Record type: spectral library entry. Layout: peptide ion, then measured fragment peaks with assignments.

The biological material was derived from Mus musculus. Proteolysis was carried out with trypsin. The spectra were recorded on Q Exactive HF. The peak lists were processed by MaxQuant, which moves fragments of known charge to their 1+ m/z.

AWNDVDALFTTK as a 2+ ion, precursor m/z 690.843
1452.749 | 6; 1443.545 | 4; 1362.377 | 10; 1352.488 | 2; 1183.705 | 24
1152.386 | 25; 1123.563 | 100 y10; 1106.537 | 8 y10-NH3; 1070.621 | 44; 1057.605 | 2
1052.609 | 6; 1013.602 | 9; 1009.519 | 34 y9; 930.274 | 22; 912.550 | 10
894.493 | 20 y8; 861.483 | 3; 848.292 | 11; 813.482 | 26; 795.424 | 44 y7
757.492 | 5; 745.392 | 5; 700.397 | 48; 680.398 | 18 y6; 632.706 | 7
628.293 | 5; 626.185 | 7; 599.388 | 2; 577.831 | 50; 536.205 | 2
496.276 | 24 y4; 487.193 | 7 b4; 430.229 | 6; 425.656 | 5; 399.130 | 3
379.208 | 3; 372.166 | 4 b3; 349.207 | 26 y3; 329.145 | 7 int. NDV; 325.185 | 3
300.155 | 4 int. DAL; 299.171 | 3; 272.172 | 3; 258.124 | 68 b2; 249.160 | 8
248.160 | 6 y2; 240.170 | 3; 230.129 | 50 a2; 230.077 | 6 int. ND; 229.118 | 3
223.119 | 3; 213.102 | 3; 212.103 | 3; 201.123 | 7; 200.103 | 32
197.128 | 3; 187.108 | 3; 187.086 | 46; 183.076 | 7; 175.119 | 14
173.128 | 4; 170.060 | 7; 159.091 | 17 immonium W; 147.113 | 8 y1
Reliability: 99%

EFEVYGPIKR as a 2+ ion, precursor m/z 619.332
1237.659 | 24 p; 1219.649 | 29; 1108.616 | 6 y9; 1106.548 | 5; 961.547 | 39 y8
954.542 | 2; 943.536 | 11 y8-H2O; 832.505 | 41 y7; 814.470 | 2; 809.488 | 2
733.436 | 100 y6; 726.425 | 5; 716.408 | 4 y6-NH3; 680.446 | 1; 586.357 | 1
570.373 | 53 y5; 553.346 | 2 y5-NH3; 513.351 | 11 y4; 505.230 | 2 b4; 496.324 | 1 y4-NH3
488.320 | 1; 487.220 | 4 b4-H2O; 469.208 | 1; 459.223 | 3; 441.213 | 3
406.161 | 24 b3; 388.150 | 22 b3-H2O; 363.716 | 15; 360.156 | 3; 303.214 | 2 y2
286.188 | 2 y2-NH3; 277.118 | 19 b2; 259.108 | 18 b2-H2O; 249.124 | 32 a2; 244.166 | 1
231.113 | 19; 229.118 | 4 int. EV; 205.097 | 2; 201.124 | 8 int. EV-CO; 183.113 | 3
177.102 | 2; 175.119 | 10 y1; 147.113 | 1
Reliability: 99%

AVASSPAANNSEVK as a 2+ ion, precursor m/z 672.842
1344.527 | 5; 1326.517 | 3; 1174.575 | 18 y12; 1128.976 | 1; 1103.535 | 18 y11
1050.476 | 1; 1016.504 | 20 y10; 998.496 | 3 y10-H2O; 929.471 | 100 y9; 924.454 | 1
911.458 | 1 y9-H2O; 832.419 | 7 y8; 761.377 | 10 y7; 729.399 | 2; 690.344 | 3 y6
608.716 | 1; 599.715 | 1; 575.600 | 1; 557.312 | 1; 543.265 | 1 y11-H2O++
480.291 | 7; 479.789 | 5; 437.142 | 1; 398.205 | 5 b5-H2O; 371.193 | 2
329.183 | 2 b4; 327.166 | 5 int. SPAA; 319.076 | 5; 317.079 | 2; 311.173 | 2 b4-H2O
299.136 | 3; 284.161 | 4; 274.188 | 2; 246.182 | 1 y2; 246.109 | 2 int. ASS
242.151 | 11 b3; 240.134 | 2 int. PAA; 228.098 | 6 int. ASS-H2O; 210.088 | 1; 171.113 | 29 b2
143.118 | 22 a2
Reliability: 99%